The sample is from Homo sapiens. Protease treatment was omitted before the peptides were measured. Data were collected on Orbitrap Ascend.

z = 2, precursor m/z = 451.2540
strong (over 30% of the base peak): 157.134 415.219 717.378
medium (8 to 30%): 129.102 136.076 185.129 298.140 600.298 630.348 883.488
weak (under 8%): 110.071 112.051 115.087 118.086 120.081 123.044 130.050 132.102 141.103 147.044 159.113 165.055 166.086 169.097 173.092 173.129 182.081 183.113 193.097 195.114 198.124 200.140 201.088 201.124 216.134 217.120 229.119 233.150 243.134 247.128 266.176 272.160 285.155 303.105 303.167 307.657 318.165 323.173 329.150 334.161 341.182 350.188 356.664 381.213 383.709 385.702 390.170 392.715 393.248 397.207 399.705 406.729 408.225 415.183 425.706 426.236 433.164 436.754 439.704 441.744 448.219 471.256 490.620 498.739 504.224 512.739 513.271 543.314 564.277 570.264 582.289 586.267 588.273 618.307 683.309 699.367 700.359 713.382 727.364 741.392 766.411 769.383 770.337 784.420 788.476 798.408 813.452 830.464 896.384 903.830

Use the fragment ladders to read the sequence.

With m/z 451.2540 and charge 2+, the precursor has a neutral mass of 900.493 Da.

y series (read from the C-terminus; start 19.018, water plus a proton):
y1 118.086: +99.068 = V
y2 247.128: +129.042 = E
y3 318.165: +71.037 = A
y4 415.219: +97.054 = P
y5 543.314: +128.095 = K
y6 630.348: +87.034 = S
y7 717.378: +87.030 = S
y8 830.464: +113.086 = L/I
Remaining mass between the last y ion and MH+: 71.04 = A

b series, N-terminal residue first, counted from a proton (1.007):
b2 185.129: +184.122 = a mass that would fit A + L/I
b3 272.160: +87.031 = S
b(n) 784.420: +512.260 = an unread stretch
Going from the last b ion to the whole peptide (MH+ minus water): 99.07 = V

Peptide match ALSSKPAEV; calc. mass 900.492 Da. These steps cannot tell L from I.

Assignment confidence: very strong, 99%
Peak identities: y1 118.086; PA-CO internal 141.103; a2 157.134; PA internal 169.097; AE-CO internal 173.092; LS-CO internal 173.129; LS-H2O internal 183.113; b2 185.129; SK-H2O internal 198.124; AE internal 201.088; LS internal 201.124; SK internal 216.134; y2-H2O 229.119; y2 247.128; b3 272.160; SSK-H2O internal 285.155; PAE internal 298.140; SSK internal 303.167; y3 318.165; b4-H2O 341.182; y7-H2O++ 350.188; b8-H2O++ 383.709; b8++ 392.715; y4-H2O 397.207; y8-H2O++ 406.729; y4 415.219; KPAE internal 426.236; y5 543.314; y6 630.348; y7-H2O 699.367; y7 717.378; b8-H2O 766.411; b8 784.420; y8 830.464